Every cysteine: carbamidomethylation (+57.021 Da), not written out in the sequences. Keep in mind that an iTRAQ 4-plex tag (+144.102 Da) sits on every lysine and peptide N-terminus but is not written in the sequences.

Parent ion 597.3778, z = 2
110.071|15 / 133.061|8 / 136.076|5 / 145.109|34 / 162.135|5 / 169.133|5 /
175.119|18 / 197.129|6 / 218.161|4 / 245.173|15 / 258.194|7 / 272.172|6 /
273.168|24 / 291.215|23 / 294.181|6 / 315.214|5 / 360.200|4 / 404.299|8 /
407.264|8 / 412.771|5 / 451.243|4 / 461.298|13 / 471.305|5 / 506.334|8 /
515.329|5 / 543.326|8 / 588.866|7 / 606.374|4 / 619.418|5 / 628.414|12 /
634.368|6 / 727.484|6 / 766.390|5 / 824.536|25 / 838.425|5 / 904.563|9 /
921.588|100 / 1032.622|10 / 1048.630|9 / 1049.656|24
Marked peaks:
175.119  y1 +R
515.329  y4 +VLQ
628.414  y5 +I
727.484  y6 +V
824.536  y7 +P
412.771  y7(2+)
921.588  y8 +P
461.298  y8(2+)
273.168  b1 +Q
904.563  y8-NH3
245.173  a1
588.866  precursor-NH3(2+)
169.133  internal PV-CO
197.129  internal PV
294.181  internal PPV
407.264  internal PPVI
506.334  internal PPVIV
619.418  internal PPVIVL
145.109  cleaved tag
Match: QPPVIVLQR
Confidence: 99%
Modifications: only the fixed ones; Calculated mass: 1192.7414 Da; Precursor error: -0.3 ppm; Bonds covered: 6 of 8; Protein: Serine protease HTRA1 (Htra1, Q9R118); Organism: Mus musculus

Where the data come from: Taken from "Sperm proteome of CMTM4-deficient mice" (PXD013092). Origin (species): Mus musculus. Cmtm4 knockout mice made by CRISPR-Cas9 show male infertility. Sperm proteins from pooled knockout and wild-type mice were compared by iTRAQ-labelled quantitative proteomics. Recorded for this sample: material: sperm; itraq mix: Cmtm4 knockout and wild type. Digestion protease: trypsin. Instrument | Q Exactive.